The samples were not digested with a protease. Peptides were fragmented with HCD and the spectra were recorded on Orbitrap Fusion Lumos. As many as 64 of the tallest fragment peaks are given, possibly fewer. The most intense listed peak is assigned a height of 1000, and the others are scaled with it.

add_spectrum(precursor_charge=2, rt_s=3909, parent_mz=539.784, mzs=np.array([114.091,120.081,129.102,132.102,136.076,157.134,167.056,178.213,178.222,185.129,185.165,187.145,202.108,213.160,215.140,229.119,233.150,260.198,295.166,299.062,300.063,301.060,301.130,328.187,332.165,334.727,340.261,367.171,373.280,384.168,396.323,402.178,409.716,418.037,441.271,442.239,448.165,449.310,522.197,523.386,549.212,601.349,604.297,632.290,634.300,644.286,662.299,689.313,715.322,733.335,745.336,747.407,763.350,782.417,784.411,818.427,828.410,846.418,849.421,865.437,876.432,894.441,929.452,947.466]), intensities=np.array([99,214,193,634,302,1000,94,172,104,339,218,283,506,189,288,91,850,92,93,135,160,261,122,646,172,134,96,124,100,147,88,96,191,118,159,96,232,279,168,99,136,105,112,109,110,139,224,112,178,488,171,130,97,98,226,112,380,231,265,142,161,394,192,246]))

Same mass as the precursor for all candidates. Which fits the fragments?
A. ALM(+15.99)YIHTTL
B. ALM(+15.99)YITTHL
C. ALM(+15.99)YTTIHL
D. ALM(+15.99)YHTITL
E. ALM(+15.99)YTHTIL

D.

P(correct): 99%
Peak identities:
mz,ion
157.134,a2
233.150,y2
132.102,y1
733.335,b6
894.441,y7
828.410,b7-H2O
185.129,b2
136.076,imm. Y
215.140,y2-H2O
947.466,b8
448.165,internal M(+15.99)YH
846.418,b7
929.452,b8-H2O
715.322,b6-H2O
332.165,b3
876.432,y7-H2O
384.168,internal YHT-H2O
549.212,internal M(+15.99)YHT
747.407,y6
367.171,b6++
301.130,internal YH
818.427,a7
604.297,a5
632.290,b5
114.091,y1-H2O
782.417,b7-CH4SO
402.178,internal YHT